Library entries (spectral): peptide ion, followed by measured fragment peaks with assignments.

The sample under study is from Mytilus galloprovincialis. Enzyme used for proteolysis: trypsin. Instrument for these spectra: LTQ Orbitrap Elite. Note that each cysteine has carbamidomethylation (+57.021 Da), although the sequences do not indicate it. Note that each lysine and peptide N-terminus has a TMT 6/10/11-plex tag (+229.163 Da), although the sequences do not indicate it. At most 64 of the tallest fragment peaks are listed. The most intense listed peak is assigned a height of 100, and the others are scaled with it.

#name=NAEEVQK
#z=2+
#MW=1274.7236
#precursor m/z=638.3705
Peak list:
Mz 110.071 Int 2
Mz 113.071 Int 1
Mz 136.076 Int 2
Mz 173.150 Int 3
Mz 175.118 Int 1
Mz 176.160 Int 4
Mz 178.018 Int 1
Mz 186.153 Int 3
Mz 188.160 Int 3
Mz 230.170 Int 43 [whole tag]
Mz 238.107 Int 8
Mz 248.181 Int 2
Mz 251.248 Int 32
Mz 253.254 Int 100
Mz 257.255 Int 36
Mz 257.267 Int 27
Mz 259.262 Int 31
Mz 259.274 Int 29
Mz 261.268 Int 35
Mz 273.212 Int 3
Mz 313.245 Int 2
Mz 316.219 Int 4 [a1]
Mz 330.130 Int 2
Mz 344.213 Int 19 [b1]
Mz 365.239 Int 3
Mz 376.276 Int 9 [y1]
Mz 384.284 Int 1
Mz 387.255 Int 3 [a2]
Mz 393.233 Int 2
Mz 415.249 Int 4 [b2]
Mz 447.258 Int 5
Mz 475.254 Int 4
Mz 504.334 Int 8 [y2]
Mz 516.297 Int 4 [a3]
Mz 535.310 Int 2
Mz 544.293 Int 8 [b3]
Mz 574.337 Int 3
Mz 603.401 Int 4 [y3]
Mz 620.326 Int 4
Mz 645.340 Int 5 [a4]
Mz 673.335 Int 20 [b4]
Mz 680.336 Int 3
Mz 727.542 Int 1
Mz 756.179 Int 1
Mz 769.639 Int 2
Mz 772.403 Int 6 [b5]
Mz 855.440 Int 2
Mz 861.483 Int 4 [y5]
Mz 872.462 Int 1 [a6]
Mz 894.836 Int 1
Mz 900.459 Int 3 [b6]
Mz 909.400 Int 2
Mz 932.528 Int 2 [y6]
Mz 972.782 Int 2
Mz 1046.571 Int 2
Mz 1090.539 Int 2
Mz 1100.581 Int 2
Mz 1104.579 Int 2
Mz 1117.599 Int 3
Mz 1118.603 Int 10
Mz 1120.604 Int 3
Mz 1121.613 Int 10
Mz 1210.296 Int 2
Mz 1259.453 Int 2
How sure: 0.98

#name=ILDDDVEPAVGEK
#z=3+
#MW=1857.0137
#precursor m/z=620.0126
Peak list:
Mz 101.013 Int 5
Mz 102.055 Int 13 [imm(E)]
Mz 103.376 Int 7
Mz 103.407 Int 6
Mz 140.192 Int 6
Mz 141.103 Int 11
Mz 164.786 Int 5
Mz 169.097 Int 25
Mz 172.143 Int 5
Mz 186.835 Int 5
Mz 191.049 Int 5
Mz 194.914 Int 5
Mz 203.567 Int 7
Mz 225.641 Int 6
Mz 230.171 Int 55 [whole tag]
Mz 253.243 Int 33
Mz 253.254 Int 31
Mz 255.248 Int 27
Mz 257.256 Int 25
Mz 257.268 Int 30
Mz 261.269 Int 39
Mz 263.707 Int 5
Mz 276.092 Int 6
Mz 276.243 Int 7
Mz 302.902 Int 6
Mz 312.838 Int 6
Mz 315.261 Int 10 [a1]
Mz 318.074 Int 6
Mz 341.591 Int 6
Mz 343.255 Int 20 [b1]
Mz 353.885 Int 6
Mz 357.255 Int 8
Mz 376.276 Int 26 [y1]
Mz 387.772 Int 6
Mz 397.165 Int 6
Mz 511.627 Int 8
Mz 550.169 Int 8
Mz 562.341 Int 53 [y3]
Mz 610.554 Int 9
Mz 633.814 Int 7
Mz 661.408 Int 21 [y4]
Mz 686.394 Int 17 [b4]
Mz 801.421 Int 100 [b5]
Mz 828.168 Int 8
Mz 829.496 Int 18 [y6]
Mz 844.055 Int 8
Mz 872.362 Int 8
Mz 881.318 Int 8
Mz 900.492 Int 13 [b6]
Mz 938.291 Int 9
Mz 1014.667 Int 10
Mz 1029.527 Int 14 [b7]
Mz 1054.034 Int 12
Mz 1083.453 Int 10
Mz 1135.676 Int 12
Mz 1167.903 Int 10
Mz 1191.550 Int 10
Mz 1241.843 Int 13
Mz 1273.979 Int 10
Mz 1416.177 Int 11
Mz 1477.458 Int 10
Mz 1537.179 Int 11
Mz 1639.273 Int 11
Mz 1704.841 Int 13
How sure: 0.99

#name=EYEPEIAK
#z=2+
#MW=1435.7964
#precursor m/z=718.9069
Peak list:
Mz 136.076 Int 8 [imm(Y)]
Mz 155.126 Int 3
Mz 173.150 Int 5
Mz 175.157 Int 4
Mz 186.153 Int 4
Mz 188.160 Int 7
Mz 199.108 Int 4
Mz 227.103 Int 17
Mz 229.167 Int 3
Mz 230.171 Int 88 [whole tag]
Mz 248.181 Int 3
Mz 251.248 Int 83
Mz 253.242 Int 89
Mz 253.255 Int 73
Mz 255.261 Int 69
Mz 257.256 Int 65
Mz 257.268 Int 77
Mz 259.263 Int 100
Mz 261.269 Int 67
Mz 269.925 Int 3
Mz 289.188 Int 3
Mz 293.114 Int 6
Mz 331.218 Int 29 [a1]
Mz 340.187 Int 6 [PEI internal]
Mz 351.313 Int 7
Mz 357.332 Int 3
Mz 359.213 Int 58 [b1]
Mz 376.277 Int 25 [y1]
Mz 437.221 Int 5
Mz 447.313 Int 24 [y2]
Mz 494.282 Int 22 [a2]
Mz 522.276 Int 29 [b2]
Mz 560.398 Int 21 [y3]
Mz 623.324 Int 28 [a3]
Mz 628.368 Int 4
Mz 632.375 Int 5
Mz 651.320 Int 59 [b3]
Mz 679.944 Int 3
Mz 689.440 Int 6 [y4]
Mz 740.149 Int 3
Mz 748.367 Int 3 [b4]
Mz 786.493 Int 55 [y5]
Mz 849.419 Int 10 [a5]
Mz 868.332 Int 3
Mz 877.417 Int 35 [b5]
Mz 912.519 Int 3
Mz 915.535 Int 5 [y6]
Mz 950.570 Int 3
Mz 962.500 Int 5 [a6]
Mz 990.492 Int 5 [b6]
Mz 1045.152 Int 3
Mz 1067.173 Int 3
Mz 1078.587 Int 6
Mz 1132.932 Int 3
Mz 1214.359 Int 4
Mz 1255.255 Int 3
Mz 1278.665 Int 5
Mz 1279.673 Int 18
Mz 1281.682 Int 4
Mz 1282.674 Int 9
Mz 1296.710 Int 3
Mz 1340.458 Int 4
Mz 1375.312 Int 3
Mz 1405.729 Int 5
How sure: 0.99